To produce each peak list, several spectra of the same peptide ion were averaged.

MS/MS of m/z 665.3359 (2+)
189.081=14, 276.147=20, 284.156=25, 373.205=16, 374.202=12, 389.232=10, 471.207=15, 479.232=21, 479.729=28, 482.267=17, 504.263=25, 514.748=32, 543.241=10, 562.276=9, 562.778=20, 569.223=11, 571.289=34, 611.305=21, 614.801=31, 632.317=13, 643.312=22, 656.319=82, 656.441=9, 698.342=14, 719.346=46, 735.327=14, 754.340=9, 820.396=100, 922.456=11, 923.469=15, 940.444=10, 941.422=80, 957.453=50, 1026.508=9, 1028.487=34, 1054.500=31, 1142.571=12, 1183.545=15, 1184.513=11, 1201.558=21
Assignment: TSLAHTSQDIEK
Estimated probability: 99%
Close rivals: nothing close
Bonds covered: 11 of 11
Residues whose order the peaks leave open: none
Assigned peaks:
ion	m/z
b2	189.08
y2	276.15
b3-H2O	284.16
b4	373.21
y3	389.23
b9++	471.21
y8++	479.23
y4	504.26
y9++	514.75
y10-H2O++	562.28
y10-NH3++	562.78
y10++	571.29
b6	611.31
y11++	614.80
y5	632.32
precursor-H2O++	656.32
b7	698.34
y6	719.35
y7	820.40
y8-NH3	940.44
b9	941.42
y8	957.45
a10	1026.51
y9	1028.49
b10	1054.50
b11	1183.55

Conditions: Sampled organism(s): Zea mays. Fragmentation used: CID.